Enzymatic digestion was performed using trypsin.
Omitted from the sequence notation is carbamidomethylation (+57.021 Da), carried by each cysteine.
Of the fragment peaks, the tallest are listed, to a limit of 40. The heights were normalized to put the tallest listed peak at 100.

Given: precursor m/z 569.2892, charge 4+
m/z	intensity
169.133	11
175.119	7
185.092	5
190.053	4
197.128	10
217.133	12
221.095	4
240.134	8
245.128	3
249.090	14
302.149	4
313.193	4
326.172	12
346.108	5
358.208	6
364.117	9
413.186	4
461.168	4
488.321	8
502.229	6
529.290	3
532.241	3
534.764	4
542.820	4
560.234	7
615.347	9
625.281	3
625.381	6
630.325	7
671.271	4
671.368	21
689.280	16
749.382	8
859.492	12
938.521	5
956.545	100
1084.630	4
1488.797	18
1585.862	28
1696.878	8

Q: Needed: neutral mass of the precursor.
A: Take the m/z, subtract 1.00728, multiply what remains by 4, and you get 2273.128 Da.

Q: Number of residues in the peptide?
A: Peptide length = 20 residues.

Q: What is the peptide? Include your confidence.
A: M[+15.9949]TDPVEPFGAEKPPHHTVLR
Estimated probability: 0.99

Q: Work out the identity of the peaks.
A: 169.133 is int(PV-CO) | 175.119 is y1 | 185.092 is b2-CH4SO | 197.128 is int(PV) | 217.133 is int(PF-CO) | 221.095 is a2 | 245.128 is int(PF) | 249.090 is b2 | 302.149 is int(PFG) | 313.193 is y5(2+) | 326.172 is int(PVE) | 346.108 is b3-H2O | 364.117 is b3 | 461.168 is b4 | 488.321 is y4 | 502.229 is int(PFGAE) | 529.290 is y14(3+) | 532.241 is a5 | 542.820 is y9(2+) | 560.234 is b5 | 625.281 is b6-CH4SO | 625.381 is y5 | 630.325 is int(PFGAEK) | 671.271 is b6-H2O | 671.368 is y12(2+) | 689.280 is b6 | 859.492 is y7 | 938.521 is y8-H2O | 956.545 is y8 | 1084.630 is y9 | 1488.797 is y13 | 1585.862 is y14 | 1696.878 is y15-H2O

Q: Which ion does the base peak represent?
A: The peak at m/z 956.545 is y8: the last 8 residues (PPHHTVLR), charge 1+.

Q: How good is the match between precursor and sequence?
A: Against the calculated m/z of 569.2888, the error is +0.6 ppm.

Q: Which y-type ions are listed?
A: y1, y4, y5, y7, y8, y9, y12, y13 and y14.